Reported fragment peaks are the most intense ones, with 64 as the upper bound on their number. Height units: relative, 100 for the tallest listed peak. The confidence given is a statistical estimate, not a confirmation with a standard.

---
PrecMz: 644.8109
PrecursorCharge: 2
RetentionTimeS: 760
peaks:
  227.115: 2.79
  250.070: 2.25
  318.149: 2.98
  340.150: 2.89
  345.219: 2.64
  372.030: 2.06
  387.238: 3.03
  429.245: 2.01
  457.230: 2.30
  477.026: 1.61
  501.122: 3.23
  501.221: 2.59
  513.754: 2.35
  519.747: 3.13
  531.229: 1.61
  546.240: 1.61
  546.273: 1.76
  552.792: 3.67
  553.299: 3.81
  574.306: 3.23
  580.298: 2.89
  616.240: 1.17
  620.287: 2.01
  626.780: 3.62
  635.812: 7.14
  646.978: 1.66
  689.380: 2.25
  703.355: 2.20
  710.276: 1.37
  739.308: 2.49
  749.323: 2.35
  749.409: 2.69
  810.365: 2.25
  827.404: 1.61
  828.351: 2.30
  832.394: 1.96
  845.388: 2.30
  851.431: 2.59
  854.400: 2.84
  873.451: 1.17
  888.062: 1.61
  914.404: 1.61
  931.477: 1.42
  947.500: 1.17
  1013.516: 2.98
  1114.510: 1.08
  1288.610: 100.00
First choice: EEVVEENRER
ID confidence: 90%
Theoretical neutral mass: 1287.6055 Da
Matched intensity: 13%
Bond coverage: 6 of 9
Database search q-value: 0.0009
Organism: Caulobacter vibrioides
Neutral mass: 1287.607 Da
Residues whose order the peaks leave open: E2-V3, N7-E9
Fragment annotation: 574.31 y4 | 703.36 y5 | 832.39 y6 | 931.48 y7 | 580.30 y9^2 | 457.23 b4 | 1114.51 b9 | 1013.52 y8-NH3 | 340.15 b3-H2O | 635.81 parent-H2O^2

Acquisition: The sample was obtained from Caulobacter vibrioides NA1000. Digested with trypsin. The experiment used timsTOF Pro as its mass spectrometer.